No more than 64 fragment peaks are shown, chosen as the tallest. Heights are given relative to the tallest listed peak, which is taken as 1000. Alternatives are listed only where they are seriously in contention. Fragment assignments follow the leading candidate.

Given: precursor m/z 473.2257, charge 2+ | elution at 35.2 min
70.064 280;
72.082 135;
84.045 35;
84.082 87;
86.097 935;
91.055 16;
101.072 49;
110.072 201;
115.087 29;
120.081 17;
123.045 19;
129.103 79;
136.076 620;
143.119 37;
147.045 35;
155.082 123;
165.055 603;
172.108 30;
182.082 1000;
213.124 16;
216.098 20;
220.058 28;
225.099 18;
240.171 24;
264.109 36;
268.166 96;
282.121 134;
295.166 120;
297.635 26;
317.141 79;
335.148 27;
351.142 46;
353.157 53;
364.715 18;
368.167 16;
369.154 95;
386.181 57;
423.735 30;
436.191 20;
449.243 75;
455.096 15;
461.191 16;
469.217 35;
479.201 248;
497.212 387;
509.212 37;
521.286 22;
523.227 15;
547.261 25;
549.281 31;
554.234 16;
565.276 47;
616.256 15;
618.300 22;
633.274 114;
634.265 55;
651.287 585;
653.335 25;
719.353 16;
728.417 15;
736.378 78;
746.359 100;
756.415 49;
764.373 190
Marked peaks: 182.082 y1 +Y; 295.166 y2 +L; 449.243 y4 +PG; 282.121 b3 +SGH; 369.154 b4 +S; 497.212 b5 +Q; 297.635 b6²⁺ +P; 651.287 b7 +G; 764.373 b8 +L; 264.109 b3-H2O; 351.142 b4-H2O; 479.201 b5-H2O; 633.274 b7-H2O; 634.265 b7-NH3; 317.141 b7-H2O²⁺; 746.359 b8-H2O; 469.217 a5; 736.378 a8; 155.082 internal PG; 216.098 internal SQ; 225.099 internal HS; 268.166 internal PGL; 335.148 internal HSQ-H2O; 353.157 internal HSQ; 70.064 immonium P; 84.045 immonium Q-NH3; 86.097 immonium L/I; 101.072 immonium Q; 110.072 immonium H; 136.076 immonium Y
First choice: SGHSQPGLY (very strong)
Mass error: +1.7 ppm | Bonds covered: 6 of 8 | From protein: Nonsense-mediated mRNA decay factor SMG9 (SMG9, Q9H0W8) | Residues: 4-12 | Protein's organism: Homo sapiens | Measured neutral mass: 944.437 Da | Stretches of unproven order: S1-H3

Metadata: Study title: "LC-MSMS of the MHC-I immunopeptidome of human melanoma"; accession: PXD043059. Sample source (organism): Homo sapiens. Recorded for this sample: extract: MHC class I immunoprecipitated peptides. Take into account that no protease digestion was applied to these peptides. Source instrument: orbitrap.